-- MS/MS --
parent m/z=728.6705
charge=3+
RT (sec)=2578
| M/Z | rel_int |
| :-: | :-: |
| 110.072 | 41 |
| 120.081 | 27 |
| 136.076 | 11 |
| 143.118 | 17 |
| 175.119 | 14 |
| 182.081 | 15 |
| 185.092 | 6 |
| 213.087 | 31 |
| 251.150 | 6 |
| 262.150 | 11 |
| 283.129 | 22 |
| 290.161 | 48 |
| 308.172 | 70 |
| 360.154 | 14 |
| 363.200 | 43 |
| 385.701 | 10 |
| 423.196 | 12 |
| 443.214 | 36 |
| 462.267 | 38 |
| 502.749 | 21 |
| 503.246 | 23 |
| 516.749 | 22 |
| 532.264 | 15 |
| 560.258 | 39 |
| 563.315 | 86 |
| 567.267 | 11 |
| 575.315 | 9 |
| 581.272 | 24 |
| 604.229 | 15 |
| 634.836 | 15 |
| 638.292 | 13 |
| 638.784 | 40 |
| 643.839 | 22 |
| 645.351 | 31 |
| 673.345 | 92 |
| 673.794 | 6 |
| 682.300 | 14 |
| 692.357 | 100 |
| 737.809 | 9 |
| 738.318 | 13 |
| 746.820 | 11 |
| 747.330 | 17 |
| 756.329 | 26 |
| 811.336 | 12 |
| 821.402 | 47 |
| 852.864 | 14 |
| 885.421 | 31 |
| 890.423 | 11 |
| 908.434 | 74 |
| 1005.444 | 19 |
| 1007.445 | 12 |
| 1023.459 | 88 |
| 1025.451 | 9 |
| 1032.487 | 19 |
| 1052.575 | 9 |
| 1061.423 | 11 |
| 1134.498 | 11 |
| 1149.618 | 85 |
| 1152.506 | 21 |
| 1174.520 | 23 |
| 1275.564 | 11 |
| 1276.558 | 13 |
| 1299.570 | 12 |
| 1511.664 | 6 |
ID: GIHDHLPDFQ[Deamidated]DSEETVTSR
How sure: 0.99
Modifications: deamidation on Q10
Calculated monoisotopic mass: 2182.9767 Da
Share of listed intensity explained: 81%
Cleavages seen: 17 of 18
Measured neutral mass: 2182.990 Da
Matched peaks: 110.072: Imm-H, 120.081: Imm-F, 143.118: a2, 175.119: y1, 185.092: internal-PD-CO, 213.087: internal-PD, 251.150: internal-IH, 262.150: y2, 290.161: b3-H2O, 308.172: b3, 360.154: internal-PDF, 363.200: y3, 385.701: b7 2+, 423.196: b4, 443.214: b8 2+, 462.267: y4, 516.749: b9 2+, 532.264: a5, 560.258: b5, 563.315: y5, 581.272: b10 2+, 604.229: internal-PDFQ[Deamidated]D, 638.784: b11 2+, 645.351: a6, 673.345: b6, 682.300: b12 2+, 692.357: y6, 737.809: b13-H2O 2+, 738.318: b13-H2O 2+ M+1, 746.820: b13 2+, 747.330: y13-H2O 2+, 756.329: y13 2+, 811.336: b14 2+, 821.402: y7, 852.864: b15-H2O 2+, 885.421: b8, 890.423: y8-H2O, 908.434: y8, 1005.444: b18 2+, 1007.445: y17 2+, 1023.459: y9, 1032.487: b9, 1134.498: y10-H2O, 1152.506: y10, 1276.558: b11, 1299.570: y11

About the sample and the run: The sample comes from Homo sapiens. For digestion, trypsin was used. Fragmentation type: HCD.